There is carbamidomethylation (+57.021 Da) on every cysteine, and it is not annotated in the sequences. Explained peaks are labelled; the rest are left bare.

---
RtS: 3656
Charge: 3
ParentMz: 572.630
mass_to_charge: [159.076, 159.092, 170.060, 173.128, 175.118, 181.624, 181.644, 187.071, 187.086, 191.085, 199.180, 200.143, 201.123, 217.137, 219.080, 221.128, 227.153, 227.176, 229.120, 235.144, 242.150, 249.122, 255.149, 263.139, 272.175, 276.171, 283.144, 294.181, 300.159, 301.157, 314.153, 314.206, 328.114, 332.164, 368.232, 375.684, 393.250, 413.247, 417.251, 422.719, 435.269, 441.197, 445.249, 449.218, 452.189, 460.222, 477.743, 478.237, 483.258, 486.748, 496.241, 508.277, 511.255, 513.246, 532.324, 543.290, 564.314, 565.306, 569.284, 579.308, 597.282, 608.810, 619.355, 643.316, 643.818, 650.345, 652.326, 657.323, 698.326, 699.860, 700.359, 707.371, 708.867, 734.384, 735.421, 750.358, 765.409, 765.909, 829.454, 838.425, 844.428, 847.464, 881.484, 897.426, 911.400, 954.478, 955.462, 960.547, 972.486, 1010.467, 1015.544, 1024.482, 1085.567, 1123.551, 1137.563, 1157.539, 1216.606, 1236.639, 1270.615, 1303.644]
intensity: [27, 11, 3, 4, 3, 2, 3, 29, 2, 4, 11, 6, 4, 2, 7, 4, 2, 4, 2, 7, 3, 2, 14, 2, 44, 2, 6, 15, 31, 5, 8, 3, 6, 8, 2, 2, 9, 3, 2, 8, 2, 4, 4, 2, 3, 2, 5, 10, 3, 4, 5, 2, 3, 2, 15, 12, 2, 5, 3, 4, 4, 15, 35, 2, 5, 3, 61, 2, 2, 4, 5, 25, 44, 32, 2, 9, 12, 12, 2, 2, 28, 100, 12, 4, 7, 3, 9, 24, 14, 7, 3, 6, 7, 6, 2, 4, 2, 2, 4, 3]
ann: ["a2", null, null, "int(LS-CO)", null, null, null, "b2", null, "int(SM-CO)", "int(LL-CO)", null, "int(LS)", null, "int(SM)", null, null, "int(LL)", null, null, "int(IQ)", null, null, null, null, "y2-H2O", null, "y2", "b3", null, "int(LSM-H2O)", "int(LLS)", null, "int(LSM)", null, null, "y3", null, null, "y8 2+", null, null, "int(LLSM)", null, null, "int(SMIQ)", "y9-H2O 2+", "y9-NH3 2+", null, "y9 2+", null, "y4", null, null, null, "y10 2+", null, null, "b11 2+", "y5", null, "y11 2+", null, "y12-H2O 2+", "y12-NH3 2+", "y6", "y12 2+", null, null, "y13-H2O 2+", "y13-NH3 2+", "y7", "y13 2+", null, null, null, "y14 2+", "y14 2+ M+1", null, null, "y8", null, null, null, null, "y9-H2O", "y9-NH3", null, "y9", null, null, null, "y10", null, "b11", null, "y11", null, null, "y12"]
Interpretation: DALLSMIQHGAADVFK
Probability: 99%
Modified residues: none; Intensity explained: 52%; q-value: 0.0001; Precursor neutral mass: 1714.868 Da

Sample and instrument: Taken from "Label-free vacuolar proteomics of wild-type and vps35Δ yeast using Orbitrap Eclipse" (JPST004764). The biological material was derived from Saccharomyces cerevisiae. Recorded for this sample: strain: BY4741; material: isolated vacuoles; genotype: vps35 deletion; time: stationary phase. Protease for the digest: trypsin. The instrument was Orbitrap Eclipse, and the fragmentation method was HCD.